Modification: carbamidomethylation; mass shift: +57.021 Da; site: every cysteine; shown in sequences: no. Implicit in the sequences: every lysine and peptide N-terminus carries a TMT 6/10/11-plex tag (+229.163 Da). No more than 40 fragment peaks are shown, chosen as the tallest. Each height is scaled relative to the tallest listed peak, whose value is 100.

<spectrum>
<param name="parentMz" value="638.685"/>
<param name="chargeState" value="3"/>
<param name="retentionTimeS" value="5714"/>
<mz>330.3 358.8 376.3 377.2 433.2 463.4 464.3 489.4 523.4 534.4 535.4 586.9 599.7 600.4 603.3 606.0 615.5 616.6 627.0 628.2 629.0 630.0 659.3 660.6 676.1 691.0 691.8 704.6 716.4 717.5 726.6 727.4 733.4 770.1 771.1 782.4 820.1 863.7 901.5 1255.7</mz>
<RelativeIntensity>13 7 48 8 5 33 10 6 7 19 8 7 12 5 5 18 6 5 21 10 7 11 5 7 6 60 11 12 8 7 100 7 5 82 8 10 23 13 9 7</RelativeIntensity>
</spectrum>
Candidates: {"AQTVTDSMFAVASK": "90%"}
Molecular formula: C78[13C]8H142N18[15N]2O26S
Backbone bonds with an ion: 4 of 13
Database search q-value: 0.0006
Protein match: Mitotic checkpoint serine/threonine-protein kinase BUB1 (BUB1, O43683)
Residues: 390-403
Residues the ladder does not order: A1-F9, A10-V11
Ion assignments: 376.3: y1; 377.2: y1 isotope; 463.4: y2; 464.3: y2 isotope; 523.4: b8-H2O^2+; 534.4: y3; 606.0: b9^2+; 615.5: y4-H2O; 691.0: b11^2+; 704.6: y5; 726.6: b12^2+; 770.1: b13^2+

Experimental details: The sample is from Homo sapiens. Sample conditions: fraction: 18. The peptides come from proteins digested with trypsin. Tandem mass spectra were obtained on Orbitrap Fusion Lumos by means of CID fragmentation. MS2 resolution: low (0.5 m/z tolerance).